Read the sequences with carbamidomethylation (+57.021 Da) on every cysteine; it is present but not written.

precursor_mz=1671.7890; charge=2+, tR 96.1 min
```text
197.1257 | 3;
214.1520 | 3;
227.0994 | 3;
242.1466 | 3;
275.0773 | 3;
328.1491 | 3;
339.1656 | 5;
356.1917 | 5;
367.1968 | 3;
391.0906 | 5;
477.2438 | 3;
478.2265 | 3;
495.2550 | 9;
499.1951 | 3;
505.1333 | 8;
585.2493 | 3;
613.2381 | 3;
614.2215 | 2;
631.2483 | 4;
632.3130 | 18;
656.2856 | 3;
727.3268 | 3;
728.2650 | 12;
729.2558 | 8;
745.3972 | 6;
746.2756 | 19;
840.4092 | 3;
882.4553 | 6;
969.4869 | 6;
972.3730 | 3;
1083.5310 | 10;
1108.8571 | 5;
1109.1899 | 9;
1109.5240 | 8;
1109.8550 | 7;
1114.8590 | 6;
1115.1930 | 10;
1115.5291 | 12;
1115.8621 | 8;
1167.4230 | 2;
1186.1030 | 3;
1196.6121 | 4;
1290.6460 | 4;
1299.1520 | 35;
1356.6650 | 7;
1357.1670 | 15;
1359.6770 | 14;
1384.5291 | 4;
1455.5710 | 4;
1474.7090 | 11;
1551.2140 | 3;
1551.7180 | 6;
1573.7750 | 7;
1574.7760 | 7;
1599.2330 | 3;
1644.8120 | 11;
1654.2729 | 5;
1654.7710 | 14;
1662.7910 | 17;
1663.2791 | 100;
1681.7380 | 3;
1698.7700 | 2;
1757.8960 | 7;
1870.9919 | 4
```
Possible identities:
* QLNCDDPETEQAALLAVDYINSHIHQGYK: firm
Mods: only the fixed ones | Molecular formula: C144H220N40O50S | Calculated mass: 3341.5623 Da | Error: +0.4 ppm | Bonds covered: 19 of 28 | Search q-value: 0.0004 | Taxon: Equus caballus | Observed mass: 3341.563 Da
Interpreted peaks:
```text
197.1257 | 3 = none;
214.1520 | 3 = a2+;
227.0994 | 3 = none;
242.1466 | 3 = b2+;
275.0773 | 3 = none;
328.1491 | 3 = int(PET);
339.1656 | 5 = b3-NH3+;
356.1917 | 5 = b3+;
367.1968 | 3 = y3+;
391.0906 | 5 = int(CDD);
477.2438 | 3 = y4-H2O+;
478.2265 | 3 = y4-NH3+;
495.2550 | 9 = y4+;
499.1951 | 3 = b4-NH3+;
505.1333 | 8 = int(NCDD);
585.2493 | 3 = int(PETEQ);
613.2381 | 3 = b5-H2O+;
614.2215 | 2 = b5-NH3+;
631.2483 | 4 = b5+;
632.3130 | 18 = y5+;
656.2856 | 3 = int(PETEQA);
727.3268 | 3 = none;
728.2650 | 12 = b6-H2O+;
729.2558 | 8 = b6-NH3+;
745.3972 | 6 = y6+;
746.2756 | 19 = b6+;
840.4092 | 3 = none;
882.4553 | 6 = y7+;
969.4869 | 6 = y8+;
972.3730 | 3 = b8+;
1083.5310 | 10 = y9+;
1108.8571 | 5 = none;
1109.1899 | 9 = none;
1109.5240 | 8 = none;
1109.8550 | 7 = none;
1114.8590 | 6 = none;
1115.1930 | 10 = none;
1115.5291 | 12 = none;
1115.8621 | 8 = none;
1167.4230 | 2 = none;
1186.1030 | 3 = y21++;
1196.6121 | 4 = y10+;
1290.6460 | 4 = y23-NH3++;
1299.1520 | 35 = y23++;
1356.6650 | 7 = y24++;
1357.1670 | 15 = y24++ isotope;
1359.6770 | 14 = y11+;
1384.5291 | 4 = b12-NH3+;
1455.5710 | 4 = b13-NH3+;
1474.7090 | 11 = y12+;
1551.2140 | 3 = y27++;
1551.7180 | 6 = y27++ isotope;
1573.7750 | 7 = y13+;
1574.7760 | 7 = y13+ isotope;
1599.2330 | 3 = y28-NH3++;
1644.8120 | 11 = y14+;
1654.2729 | 5 = none;
1654.7710 | 14 = none;
1662.7910 | 17 = prec-H2O++;
1663.2791 | 100 = prec-NH3++;
1681.7380 | 3 = b15-NH3+;
1698.7700 | 2 = b15+;
1757.8960 | 7 = y15+;
1870.9919 | 4 = y16+
```

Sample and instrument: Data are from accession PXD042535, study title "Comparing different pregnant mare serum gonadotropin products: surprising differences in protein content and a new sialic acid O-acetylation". Species of origin: Equus caballus. Cleavage enzyme: trypsin. MS used: Q Exactive.